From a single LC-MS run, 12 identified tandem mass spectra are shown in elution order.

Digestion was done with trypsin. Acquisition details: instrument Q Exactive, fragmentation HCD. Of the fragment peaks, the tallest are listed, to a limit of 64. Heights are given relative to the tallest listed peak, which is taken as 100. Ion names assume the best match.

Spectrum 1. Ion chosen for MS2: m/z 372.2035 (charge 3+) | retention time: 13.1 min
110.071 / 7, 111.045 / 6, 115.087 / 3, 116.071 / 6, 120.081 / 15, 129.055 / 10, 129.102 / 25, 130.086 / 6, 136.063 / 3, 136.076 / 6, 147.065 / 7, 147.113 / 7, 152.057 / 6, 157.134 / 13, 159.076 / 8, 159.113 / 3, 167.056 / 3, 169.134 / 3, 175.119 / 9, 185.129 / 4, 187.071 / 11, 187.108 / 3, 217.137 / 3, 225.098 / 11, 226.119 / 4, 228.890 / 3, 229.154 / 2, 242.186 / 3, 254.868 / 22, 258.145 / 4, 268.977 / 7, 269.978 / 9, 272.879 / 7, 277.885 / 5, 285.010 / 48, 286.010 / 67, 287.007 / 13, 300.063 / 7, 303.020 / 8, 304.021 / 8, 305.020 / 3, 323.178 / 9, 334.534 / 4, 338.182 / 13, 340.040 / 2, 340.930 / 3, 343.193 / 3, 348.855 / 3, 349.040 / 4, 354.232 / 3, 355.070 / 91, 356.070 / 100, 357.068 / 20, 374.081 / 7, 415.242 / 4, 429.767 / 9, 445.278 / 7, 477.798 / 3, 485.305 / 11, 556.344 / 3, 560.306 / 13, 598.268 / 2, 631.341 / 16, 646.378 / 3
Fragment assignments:
y1	147.113
y5	646.378
y8+++	343.193
b2	225.098
b3	338.182
b5	598.268
y1-H2O	129.102
y1-NH3	130.086
imm. H	110.071
Ranked matches:
1. SHLMEELKK	90%
Elemental formula: C48H83N13O15S | Theoretical neutral mass: 1113.5852 Da | Explained intensity: 11% | Residues whose order the peaks leave open: E6-K8

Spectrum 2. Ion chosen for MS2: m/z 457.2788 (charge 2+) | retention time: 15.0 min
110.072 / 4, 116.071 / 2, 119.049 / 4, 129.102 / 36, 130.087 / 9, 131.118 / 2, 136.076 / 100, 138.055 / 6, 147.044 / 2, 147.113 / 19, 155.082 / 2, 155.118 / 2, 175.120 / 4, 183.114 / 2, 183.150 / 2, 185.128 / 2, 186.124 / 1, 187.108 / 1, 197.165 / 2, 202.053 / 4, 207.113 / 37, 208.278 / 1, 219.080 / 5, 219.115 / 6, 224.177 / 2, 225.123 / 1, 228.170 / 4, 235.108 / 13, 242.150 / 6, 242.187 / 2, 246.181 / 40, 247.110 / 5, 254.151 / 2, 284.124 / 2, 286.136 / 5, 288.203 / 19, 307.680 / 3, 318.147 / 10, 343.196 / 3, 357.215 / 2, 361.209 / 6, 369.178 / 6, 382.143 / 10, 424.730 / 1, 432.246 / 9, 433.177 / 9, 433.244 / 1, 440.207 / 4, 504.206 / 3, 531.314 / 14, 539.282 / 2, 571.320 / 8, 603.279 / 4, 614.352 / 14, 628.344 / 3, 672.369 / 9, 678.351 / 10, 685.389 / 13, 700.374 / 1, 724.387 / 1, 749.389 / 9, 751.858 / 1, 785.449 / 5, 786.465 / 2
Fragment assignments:
y1	175.120
y2	288.203
y5	571.320
y6	672.369
y7	785.449
b2	242.187
b2-H2O	224.177
Ranked matches:
1. KLTPADIR	90%
Elemental formula: C40H72N12O12 | Theoretical neutral mass: 912.5393 Da | Explained intensity: 9% | Residues whose order the peaks leave open: P4-D6

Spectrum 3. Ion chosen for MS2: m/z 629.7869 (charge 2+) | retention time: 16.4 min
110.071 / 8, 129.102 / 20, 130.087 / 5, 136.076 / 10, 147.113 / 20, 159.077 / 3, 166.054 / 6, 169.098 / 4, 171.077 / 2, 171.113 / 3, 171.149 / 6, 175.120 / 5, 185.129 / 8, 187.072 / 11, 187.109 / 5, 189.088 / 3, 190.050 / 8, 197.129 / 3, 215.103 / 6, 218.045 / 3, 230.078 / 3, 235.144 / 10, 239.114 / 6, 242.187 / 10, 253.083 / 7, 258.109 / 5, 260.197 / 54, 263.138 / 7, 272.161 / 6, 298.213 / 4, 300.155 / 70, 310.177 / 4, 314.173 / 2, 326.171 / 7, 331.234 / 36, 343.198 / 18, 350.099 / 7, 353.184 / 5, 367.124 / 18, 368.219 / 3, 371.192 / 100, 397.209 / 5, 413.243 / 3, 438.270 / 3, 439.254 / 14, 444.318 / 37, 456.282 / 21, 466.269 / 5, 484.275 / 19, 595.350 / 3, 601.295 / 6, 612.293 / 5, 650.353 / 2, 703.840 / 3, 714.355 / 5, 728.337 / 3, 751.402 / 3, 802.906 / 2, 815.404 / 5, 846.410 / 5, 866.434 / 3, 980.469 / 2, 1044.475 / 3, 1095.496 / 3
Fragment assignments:
y1	147.113
y2	310.177
y3	397.209
y6	714.355
y7	815.404
y9	1044.475
b2	215.103
y1-H2O	129.102
y1-NH3	130.087
y6-CH4SO	650.353
y7-CH4SO	751.402
y8-CH4SO	866.434
y9-CH4SO	980.469
y10-CH4SO	1095.496
a2	187.109
imm. Y	136.076
Ranked matches:
1. VDNDTGM(ox)ISYK	90%
Elemental formula: C52H83N13O21S | Theoretical neutral mass: 1257.5547 Da | Explained intensity: 15% | Residues whose order the peaks leave open: V1-D2, N3-D4, G6-I8

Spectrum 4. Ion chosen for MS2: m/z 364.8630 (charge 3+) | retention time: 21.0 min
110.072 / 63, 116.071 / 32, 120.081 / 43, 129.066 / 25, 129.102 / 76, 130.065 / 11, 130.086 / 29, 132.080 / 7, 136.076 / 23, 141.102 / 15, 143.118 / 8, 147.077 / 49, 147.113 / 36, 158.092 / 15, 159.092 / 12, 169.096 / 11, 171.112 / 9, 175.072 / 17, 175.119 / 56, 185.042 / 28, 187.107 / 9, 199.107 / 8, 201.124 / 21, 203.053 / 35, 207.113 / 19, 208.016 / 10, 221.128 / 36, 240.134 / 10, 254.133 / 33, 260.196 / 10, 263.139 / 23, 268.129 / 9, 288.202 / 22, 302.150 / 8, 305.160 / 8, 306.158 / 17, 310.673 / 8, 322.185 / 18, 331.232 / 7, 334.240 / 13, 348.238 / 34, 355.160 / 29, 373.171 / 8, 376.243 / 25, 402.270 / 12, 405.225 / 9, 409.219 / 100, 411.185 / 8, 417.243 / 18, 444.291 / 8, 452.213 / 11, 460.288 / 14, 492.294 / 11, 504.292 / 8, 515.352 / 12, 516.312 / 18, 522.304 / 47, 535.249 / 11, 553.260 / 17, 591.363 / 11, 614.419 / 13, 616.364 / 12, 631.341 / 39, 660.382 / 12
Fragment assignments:
y1	175.119
y2	322.185
y3	409.219
y4	522.304
b3	373.171
y1-NH3	158.092
y2-NH3	305.160
y4-H2O	504.292
b2-H2O	240.134
b3-H2O	355.160
b4-H2O	452.213
b5-H2O	553.260
imm. F	120.081
Ranked matches:
1. EKDPTLSFR	99%
Elemental formula: C48H77N13O16 | Theoretical neutral mass: 1091.5611 Da | Explained intensity: 27% | Residues whose order the peaks leave open: E1-D3, P4-T5

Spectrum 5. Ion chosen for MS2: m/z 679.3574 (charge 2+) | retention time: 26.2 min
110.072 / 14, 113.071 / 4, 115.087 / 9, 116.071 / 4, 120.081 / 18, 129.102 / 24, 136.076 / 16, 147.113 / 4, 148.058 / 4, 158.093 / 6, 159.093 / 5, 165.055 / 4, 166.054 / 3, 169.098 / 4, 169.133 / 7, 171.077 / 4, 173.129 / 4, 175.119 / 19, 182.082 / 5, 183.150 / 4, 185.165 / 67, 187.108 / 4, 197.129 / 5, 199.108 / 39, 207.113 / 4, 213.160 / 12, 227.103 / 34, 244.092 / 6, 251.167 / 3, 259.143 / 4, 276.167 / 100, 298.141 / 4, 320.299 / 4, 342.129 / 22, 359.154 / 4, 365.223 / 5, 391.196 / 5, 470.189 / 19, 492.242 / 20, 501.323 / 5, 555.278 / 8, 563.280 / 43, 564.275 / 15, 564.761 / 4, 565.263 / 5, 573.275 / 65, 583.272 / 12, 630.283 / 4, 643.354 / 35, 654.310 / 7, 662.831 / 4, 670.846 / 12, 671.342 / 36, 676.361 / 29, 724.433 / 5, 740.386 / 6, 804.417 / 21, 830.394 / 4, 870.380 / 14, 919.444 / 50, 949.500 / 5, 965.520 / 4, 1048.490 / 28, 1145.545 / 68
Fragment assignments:
y1	175.119
y2	276.167
y3	391.196
y4	492.242
y5	563.280
y6	676.361
y7	804.417
y8	919.444
y9	1048.490
y10	1145.545
y10++	573.275
b2	213.160
y1-NH3	158.093
y2-NH3	259.143
y10-H2O++	564.275
y10-NH3++	564.761
b9-H2O	949.500
a2	185.165
internal PE-CO	199.108
internal PE	227.103
internal DQ	244.092
internal PED	342.129
internal PEDQ	470.189
internal PEDQL	583.272
internal PEDQLA	654.310
y10-NH3++ M+1	565.263
Ranked matches:
1. VIPEDQLATDTR	99%
Elemental formula: C57H96N16O22 | Theoretical neutral mass: 1356.6885 Da | Explained intensity: 70% | Source protein: Plasma membrane ATPase (BJF96_g5017, A0A2J8C3N6) | Residues whose order the peaks leave open: V1-I2

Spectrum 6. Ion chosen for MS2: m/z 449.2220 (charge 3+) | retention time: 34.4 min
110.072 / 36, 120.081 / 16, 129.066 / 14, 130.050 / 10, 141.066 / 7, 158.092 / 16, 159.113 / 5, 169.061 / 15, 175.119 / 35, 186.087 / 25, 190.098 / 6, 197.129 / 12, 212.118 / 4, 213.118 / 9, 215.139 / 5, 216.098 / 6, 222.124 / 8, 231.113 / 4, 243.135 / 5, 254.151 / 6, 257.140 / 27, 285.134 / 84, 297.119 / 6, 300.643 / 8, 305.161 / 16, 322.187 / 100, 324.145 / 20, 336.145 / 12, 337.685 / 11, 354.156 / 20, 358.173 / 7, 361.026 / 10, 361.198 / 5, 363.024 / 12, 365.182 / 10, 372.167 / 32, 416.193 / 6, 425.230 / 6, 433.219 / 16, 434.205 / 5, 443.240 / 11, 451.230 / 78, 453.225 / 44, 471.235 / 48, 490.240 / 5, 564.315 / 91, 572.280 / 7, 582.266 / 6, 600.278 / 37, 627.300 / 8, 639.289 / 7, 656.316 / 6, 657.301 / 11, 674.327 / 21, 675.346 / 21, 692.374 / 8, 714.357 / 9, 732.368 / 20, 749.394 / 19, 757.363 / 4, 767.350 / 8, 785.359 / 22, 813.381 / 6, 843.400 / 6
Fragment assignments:
y1	175.119
y2	361.198
y3	490.240
y4	627.300
y5	813.381
y1-NH3	158.092
a2	159.113
imm. H	110.072
imm. F	120.081
Ranked matches:
1. VSQAFWHEWR	90%
Elemental formula: C64H84N18O15 | Theoretical neutral mass: 1344.6364 Da | Explained intensity: 11% | Residues whose order the peaks leave open: V1-F5

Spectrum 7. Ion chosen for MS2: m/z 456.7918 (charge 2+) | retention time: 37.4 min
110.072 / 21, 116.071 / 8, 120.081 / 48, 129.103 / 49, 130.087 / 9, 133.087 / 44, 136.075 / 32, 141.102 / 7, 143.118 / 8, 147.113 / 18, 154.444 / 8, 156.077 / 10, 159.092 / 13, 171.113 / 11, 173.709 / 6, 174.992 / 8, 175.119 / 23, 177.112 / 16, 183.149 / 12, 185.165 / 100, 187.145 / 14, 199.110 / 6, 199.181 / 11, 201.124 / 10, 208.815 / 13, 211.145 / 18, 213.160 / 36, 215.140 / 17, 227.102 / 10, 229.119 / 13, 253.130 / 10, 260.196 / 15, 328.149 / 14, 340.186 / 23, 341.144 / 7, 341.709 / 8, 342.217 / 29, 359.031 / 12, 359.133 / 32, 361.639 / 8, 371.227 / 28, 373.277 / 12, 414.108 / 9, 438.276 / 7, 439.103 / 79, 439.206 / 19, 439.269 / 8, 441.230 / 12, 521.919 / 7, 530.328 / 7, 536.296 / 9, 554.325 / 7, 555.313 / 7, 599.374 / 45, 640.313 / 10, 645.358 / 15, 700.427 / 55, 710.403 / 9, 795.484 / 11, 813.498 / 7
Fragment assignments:
y1	147.113
y2	260.196
y3	373.277
y5	599.374
y6	700.427
y7	813.498
b2	213.160
y1-H2O	129.103
y1-NH3	130.087
y6-H2O++	341.709
y7-H2O	795.484
a2	185.165
internal TPE	328.149
internal PEL	340.186
Ranked matches:
1. VLTPELLK	99%
Elemental formula: C43H77N9O12 | Theoretical neutral mass: 911.5692 Da | Explained intensity: 36% | Residues whose order the peaks leave open: P4-E5

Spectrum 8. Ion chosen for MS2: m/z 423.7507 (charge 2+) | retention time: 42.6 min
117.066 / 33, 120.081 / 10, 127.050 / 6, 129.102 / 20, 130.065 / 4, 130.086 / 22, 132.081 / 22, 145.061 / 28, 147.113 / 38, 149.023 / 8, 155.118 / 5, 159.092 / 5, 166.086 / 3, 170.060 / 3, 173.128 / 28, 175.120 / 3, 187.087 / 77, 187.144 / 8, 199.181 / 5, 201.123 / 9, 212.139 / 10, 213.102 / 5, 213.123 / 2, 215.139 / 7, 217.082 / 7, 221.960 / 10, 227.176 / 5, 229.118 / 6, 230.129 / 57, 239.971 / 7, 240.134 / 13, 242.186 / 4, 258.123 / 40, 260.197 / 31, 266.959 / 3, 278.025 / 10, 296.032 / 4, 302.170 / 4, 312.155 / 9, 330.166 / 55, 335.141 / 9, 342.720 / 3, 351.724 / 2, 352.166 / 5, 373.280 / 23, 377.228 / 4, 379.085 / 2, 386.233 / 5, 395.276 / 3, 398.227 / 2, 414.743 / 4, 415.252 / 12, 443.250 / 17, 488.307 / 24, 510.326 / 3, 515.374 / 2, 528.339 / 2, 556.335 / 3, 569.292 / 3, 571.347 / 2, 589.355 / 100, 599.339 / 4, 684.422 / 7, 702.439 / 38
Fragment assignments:
y1	147.113
y2	260.197
y3	373.280
y4	488.307
y5	589.355
y6	702.439
y6++	351.724
b2	145.061
y1-H2O	129.102
y1-NH3	130.086
y2-H2O	242.186
y5-H2O	571.347
y6-H2O++	342.720
y7-H2O++	386.233
b2-H2O	127.050
b3-H2O	240.134
b6-H2O	569.292
a2	117.066
precursor-H2O++	414.743
internal SL-CO	173.128
internal LT-CO	187.144
internal LL-CO	199.181
internal SL	201.123
internal LT	215.139
internal TD	217.082
internal LL	227.176
internal DL	229.118
internal SLT	302.170
internal LTD-H2O	312.155
internal LTD	330.166
internal LTDL	443.250
Ranked matches:
1. GSLTDLLK	99%
Elemental formula: C37H67N9O13 | Theoretical neutral mass: 845.4858 Da | Explained intensity: 62% | Residues whose order the peaks leave open: G1-S2

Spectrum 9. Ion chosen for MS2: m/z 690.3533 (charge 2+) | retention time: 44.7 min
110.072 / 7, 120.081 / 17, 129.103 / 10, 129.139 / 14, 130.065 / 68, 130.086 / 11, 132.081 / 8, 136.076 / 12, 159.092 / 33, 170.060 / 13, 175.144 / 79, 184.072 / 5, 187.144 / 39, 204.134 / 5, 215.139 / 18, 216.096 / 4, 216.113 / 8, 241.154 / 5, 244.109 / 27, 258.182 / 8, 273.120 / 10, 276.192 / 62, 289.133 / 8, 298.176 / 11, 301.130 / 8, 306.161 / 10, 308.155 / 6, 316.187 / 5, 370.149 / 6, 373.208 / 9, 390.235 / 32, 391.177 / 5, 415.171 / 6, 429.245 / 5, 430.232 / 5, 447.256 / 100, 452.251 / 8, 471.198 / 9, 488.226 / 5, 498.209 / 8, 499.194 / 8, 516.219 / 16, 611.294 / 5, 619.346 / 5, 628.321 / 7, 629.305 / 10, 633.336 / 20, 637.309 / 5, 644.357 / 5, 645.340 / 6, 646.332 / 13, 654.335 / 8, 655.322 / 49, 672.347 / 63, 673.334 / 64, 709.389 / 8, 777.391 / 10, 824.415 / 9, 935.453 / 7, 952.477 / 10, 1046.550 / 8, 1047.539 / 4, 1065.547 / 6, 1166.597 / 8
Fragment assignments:
y2	204.134
y7	619.346
y11	1046.550
b3	391.177
y1-H2O	129.103
y1-NH3	130.086
a2	306.161
imm. F	120.081
imm. W	159.092
Ranked matches:
1. WFGLQESGSALGK	90%
Elemental formula: C63H94N16O19 | Theoretical neutral mass: 1378.6881 Da | Explained intensity: 10% | Residues whose order the peaks leave open: W1-F2, L4-E6, S7-L11, G12-K13

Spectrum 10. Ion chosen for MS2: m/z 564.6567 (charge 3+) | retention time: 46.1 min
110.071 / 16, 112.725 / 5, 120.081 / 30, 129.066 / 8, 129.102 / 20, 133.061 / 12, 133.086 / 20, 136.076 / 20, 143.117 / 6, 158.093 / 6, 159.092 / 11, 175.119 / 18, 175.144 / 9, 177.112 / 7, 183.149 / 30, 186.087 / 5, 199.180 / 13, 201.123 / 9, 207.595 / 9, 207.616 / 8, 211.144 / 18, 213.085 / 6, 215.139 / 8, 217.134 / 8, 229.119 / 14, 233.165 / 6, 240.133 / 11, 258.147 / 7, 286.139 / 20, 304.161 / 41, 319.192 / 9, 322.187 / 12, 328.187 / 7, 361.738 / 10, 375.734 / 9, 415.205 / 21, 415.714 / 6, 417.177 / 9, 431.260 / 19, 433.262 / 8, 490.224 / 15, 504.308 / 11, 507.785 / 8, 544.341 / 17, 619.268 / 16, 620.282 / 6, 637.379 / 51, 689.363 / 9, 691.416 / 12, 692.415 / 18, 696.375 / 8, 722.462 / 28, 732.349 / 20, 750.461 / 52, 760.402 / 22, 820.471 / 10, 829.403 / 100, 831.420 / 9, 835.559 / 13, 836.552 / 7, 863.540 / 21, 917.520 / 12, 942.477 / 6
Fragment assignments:
y1	175.119
y2	304.161
y4	490.224
y5	619.268
y6	732.349
y7	829.403
y7++	415.205
y8	942.477
b6	637.379
b6++	319.192
b7	750.461
b7++	375.734
b8	863.540
y1-NH3	158.093
a7	722.462
Ranked matches:
1. GRPIVNLLPLEADER	99%
Elemental formula: C74H126N22O23 | Theoretical neutral mass: 1690.9366 Da | Explained intensity: 42% | Residues whose order the peaks leave open: G1-N6, A12-D13

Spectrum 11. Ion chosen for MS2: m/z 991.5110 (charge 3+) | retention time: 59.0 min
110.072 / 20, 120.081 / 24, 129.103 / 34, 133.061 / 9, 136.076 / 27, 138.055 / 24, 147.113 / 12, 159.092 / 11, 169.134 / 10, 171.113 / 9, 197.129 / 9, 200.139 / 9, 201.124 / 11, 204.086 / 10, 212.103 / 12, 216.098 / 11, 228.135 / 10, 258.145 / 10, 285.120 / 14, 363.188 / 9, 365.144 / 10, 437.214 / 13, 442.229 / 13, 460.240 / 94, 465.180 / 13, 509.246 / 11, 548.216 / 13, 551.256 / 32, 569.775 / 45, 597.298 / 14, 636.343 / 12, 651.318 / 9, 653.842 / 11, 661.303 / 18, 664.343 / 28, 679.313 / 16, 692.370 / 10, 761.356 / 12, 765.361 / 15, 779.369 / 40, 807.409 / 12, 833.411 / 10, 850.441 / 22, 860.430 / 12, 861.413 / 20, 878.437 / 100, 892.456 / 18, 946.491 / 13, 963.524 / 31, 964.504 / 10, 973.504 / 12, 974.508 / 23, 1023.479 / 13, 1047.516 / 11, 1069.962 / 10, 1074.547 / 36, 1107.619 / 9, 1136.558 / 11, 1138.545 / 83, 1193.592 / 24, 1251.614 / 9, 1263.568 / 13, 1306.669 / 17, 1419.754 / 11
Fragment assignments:
y1	147.113
y3	363.188
y4	460.240
y10	1138.545
y10++	569.775
y11	1251.614
b5	509.246
b8	807.409
b10	1023.479
b11	1136.558
b12	1193.592
b12++	597.298
b13	1306.669
b13++	653.842
b14	1419.754
y1-H2O	129.103
y2-H2O	258.145
y4-H2O	442.229
y20-H2O++	1074.547
internal PGYM(ox)	465.180
internal PGYM(ox)TL	679.313
imm. H	110.072
imm. Y	136.076
Ranked matches:
1. GHSNIQGLTDLGLLSQSLPGYM(ox)TLPSEK	90%
Elemental formula: C129H210N34O44S | Theoretical neutral mass: 2971.4961 Da | Explained intensity: 44% | Residues whose order the peaks leave open: G1-I5, Q6-L8, T9-D10, S15-S17, P19-L24, S26-E27

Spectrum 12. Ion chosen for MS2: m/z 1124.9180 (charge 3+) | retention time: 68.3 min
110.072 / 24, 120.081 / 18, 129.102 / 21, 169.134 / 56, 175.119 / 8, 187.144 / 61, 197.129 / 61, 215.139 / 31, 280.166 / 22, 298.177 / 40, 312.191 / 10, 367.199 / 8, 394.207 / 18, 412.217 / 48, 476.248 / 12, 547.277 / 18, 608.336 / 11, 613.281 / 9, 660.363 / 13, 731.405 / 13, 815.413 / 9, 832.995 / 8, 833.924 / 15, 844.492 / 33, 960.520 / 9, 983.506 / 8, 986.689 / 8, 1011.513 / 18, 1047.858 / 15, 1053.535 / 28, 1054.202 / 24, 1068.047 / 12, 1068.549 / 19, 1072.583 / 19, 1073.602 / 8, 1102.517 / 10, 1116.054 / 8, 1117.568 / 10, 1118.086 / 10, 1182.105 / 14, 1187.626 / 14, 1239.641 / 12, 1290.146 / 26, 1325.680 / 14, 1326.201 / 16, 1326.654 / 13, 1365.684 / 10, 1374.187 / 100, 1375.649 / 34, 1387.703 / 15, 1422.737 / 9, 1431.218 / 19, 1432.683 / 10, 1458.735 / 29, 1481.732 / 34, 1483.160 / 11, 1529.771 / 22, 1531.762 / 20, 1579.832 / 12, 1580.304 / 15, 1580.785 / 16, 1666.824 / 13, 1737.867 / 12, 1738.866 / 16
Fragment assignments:
y1	175.119
y4	476.248
y5	547.277
y6	660.363
y7	731.405
y8	844.492
y10	1072.583
y11	1187.626
y13	1387.703
y14	1458.735
y15	1529.771
y16	1666.824
y16++	833.924
y17	1737.867
y20++	1011.513
y21++	1068.047
y23++	1182.105
y24++	1239.641
y25++	1290.146
y26++	1325.680
y27++	1374.187
y28++	1431.218
y29++	1481.732
y31++	1579.832
y31+++	1053.535
b2	215.139
b3	312.191
y27-NH3++	1365.684
b2-H2O	197.129
b6-H2O	608.336
a2	187.144
internal PVT-H2O	280.166
internal PVT	298.177
internal PVTN	412.217
internal PATDEV	613.281
imm. H	110.072
y21++ M+1	1068.549
y17 M+1	1738.866
Ranked matches:
1. TLPVTNPATDEVIGQVAHAAAEDLDLALAATER	99%
Elemental formula: C145H238N40O52 | Theoretical neutral mass: 3371.7209 Da | Explained intensity: 69% | Residues whose order the peaks leave open: T1-L2, E11-V12, G14-V16, A21-E22, L24-D25, A30-E32